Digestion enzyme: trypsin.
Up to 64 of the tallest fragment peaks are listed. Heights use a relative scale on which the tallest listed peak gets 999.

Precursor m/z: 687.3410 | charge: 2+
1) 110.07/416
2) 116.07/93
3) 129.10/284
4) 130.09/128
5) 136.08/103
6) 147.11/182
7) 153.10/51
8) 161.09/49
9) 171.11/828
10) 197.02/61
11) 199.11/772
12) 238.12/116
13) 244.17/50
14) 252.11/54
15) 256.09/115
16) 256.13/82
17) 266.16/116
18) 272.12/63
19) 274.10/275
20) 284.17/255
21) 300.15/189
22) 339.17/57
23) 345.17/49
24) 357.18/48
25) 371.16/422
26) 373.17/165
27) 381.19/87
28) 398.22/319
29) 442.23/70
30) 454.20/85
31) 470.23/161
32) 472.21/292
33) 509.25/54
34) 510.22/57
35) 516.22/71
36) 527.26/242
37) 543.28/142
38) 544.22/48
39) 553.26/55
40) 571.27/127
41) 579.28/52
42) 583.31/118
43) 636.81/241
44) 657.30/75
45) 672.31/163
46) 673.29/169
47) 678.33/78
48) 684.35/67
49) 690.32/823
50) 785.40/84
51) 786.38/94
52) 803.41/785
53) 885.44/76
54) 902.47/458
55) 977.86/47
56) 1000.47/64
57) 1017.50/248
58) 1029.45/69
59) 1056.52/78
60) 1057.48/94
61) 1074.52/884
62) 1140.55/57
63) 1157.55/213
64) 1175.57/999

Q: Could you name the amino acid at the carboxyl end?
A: Lysine (K).

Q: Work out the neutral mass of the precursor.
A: Applying (m/z − 1.00728) × 2 yields 1372.667 Da.

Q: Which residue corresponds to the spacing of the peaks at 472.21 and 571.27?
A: Taking the difference yields 99.06, in agreement with valine (V), residue mass 99.07.

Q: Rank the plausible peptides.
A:
  TPTGDVIYENHK (99%)

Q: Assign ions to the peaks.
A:
147.11,y1
284.17,y2
398.22,y3
527.26,y4
690.32,y5
803.41,y6
902.47,y7
1017.50,y8
509.25,y8++
1074.52,y9
1175.57,y10
636.81,y11++
199.11,b2
300.15,b3
357.18,b4
472.21,b5
571.27,b6
684.35,b7
129.10,y1-H2O
130.09,y1-NH3
266.16,y2-H2O
381.19,y3-NH3
510.22,y4-NH3
672.31,y5-H2O
673.29,y5-NH3
785.40,y6-H2O
786.38,y6-NH3
885.44,y7-NH3
1000.47,y8-NH3
1056.52,y9-H2O
1157.55,y10-H2O
579.28,y10-H2O++
339.17,b4-H2O
454.20,b5-H2O
553.26,b6-H2O
171.11,a2
543.28,a6
678.33,prec-H2O++
238.12,internal-PTG-H2O
252.11,internal-NH
256.09,internal-TGD-H2O
256.13,internal-PTG
272.12,internal-GDV
274.10,internal-TGD
371.16,internal-PTGD
373.17,internal-TGDV
470.23,internal-PTGDV
544.22,internal-YENH
583.31,internal-PTGDVI
110.07,imm. H
136.08,imm. Y

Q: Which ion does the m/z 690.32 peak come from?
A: mz=690.32; ion=y5; description=the last 5 residues (YENHK), charge 1+

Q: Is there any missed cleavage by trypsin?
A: No missed sites.